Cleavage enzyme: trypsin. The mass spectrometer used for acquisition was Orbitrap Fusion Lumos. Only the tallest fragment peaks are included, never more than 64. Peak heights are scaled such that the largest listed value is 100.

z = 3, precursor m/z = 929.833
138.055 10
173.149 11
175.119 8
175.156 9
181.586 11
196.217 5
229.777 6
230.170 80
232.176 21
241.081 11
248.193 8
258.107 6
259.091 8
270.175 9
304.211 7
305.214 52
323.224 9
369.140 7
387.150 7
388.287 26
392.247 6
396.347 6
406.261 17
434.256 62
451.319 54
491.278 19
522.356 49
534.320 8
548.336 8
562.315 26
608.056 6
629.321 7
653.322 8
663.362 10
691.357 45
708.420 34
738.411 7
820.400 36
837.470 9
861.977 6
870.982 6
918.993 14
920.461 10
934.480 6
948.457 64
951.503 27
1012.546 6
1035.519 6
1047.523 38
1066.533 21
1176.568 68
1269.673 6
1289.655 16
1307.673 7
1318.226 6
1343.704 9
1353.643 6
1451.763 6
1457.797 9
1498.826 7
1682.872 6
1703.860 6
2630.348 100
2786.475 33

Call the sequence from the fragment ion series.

The neutral mass is 2786.477 Da for the 3+ precursor at m/z 929.833.

y ladder from the C-terminus, baseline water + proton = 19.018:
y1 451.319: +432.301 = K(+304.21)
y2 522.356: +71.037 = A
y ion 708.420: +186.064 = possibly W, or A + D, or E + G
y ion 837.470: +129.050 = E
y ion 951.503: +114.033 = N
y ion 1066.533: +115.030 = D
y ion 1498.826: +432.293 = K(+304.21)
MH+ exceeds the last y ion by 1288.66, corresponding to a gap (residues unknown)

b series from the N-terminal end, starting value H+ (1.007):
b1 434.256: +433.249 = E with the terminal +304.21
b2 491.278: +57.022 = G
b3 562.315: +71.037 = A
b4 691.357: +129.042 = E
b5 820.400: +129.043 = E
b6 948.457: +128.057 = Q
b7 1047.523: +99.066 = V
b8 1176.568: +129.045 = E
b9 1289.655: +113.087 = L/I

That gives (tmtpro)-EGAEEQVELK(tmtpro)DNE<gap 186.064>AK(tmtpro); these steps do not settle the rest. Each L may be isoleucine.

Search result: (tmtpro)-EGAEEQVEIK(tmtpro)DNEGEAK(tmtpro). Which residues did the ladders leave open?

186.064 = GE (calculated 186.064)
The peptide's calculated mass is 2786.476 Da.

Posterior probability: 0.99
Labelled peaks:
m/z 451.319: y1
m/z 522.356: y2
m/z 708.420: y4
m/z 837.470: y5
m/z 951.503: y6
m/z 1066.533: y7
m/z 1498.826: y8
m/z 870.982: y10++
m/z 434.256: b1
m/z 491.278: b2
m/z 562.315: b3
m/z 691.357: b4
m/z 820.400: b5
m/z 948.457: b6
m/z 1047.523: b7
m/z 1176.568: b8
m/z 1289.655: b9
m/z 918.993: b11++
m/z 934.480: y6-NH3
m/z 861.977: y10-H2O++
m/z 406.261: a1
m/z 534.320: a3
m/z 663.362: a4
m/z 920.461: a6
m/z 241.081: internal-EE-H2O
m/z 258.107: internal-EQ
m/z 259.091: internal-EE
m/z 369.140: internal-EEQ-H2O
m/z 387.150: internal-EEQ
m/z 548.336: internal-K(tmtpro)D
m/z 305.214: intact tag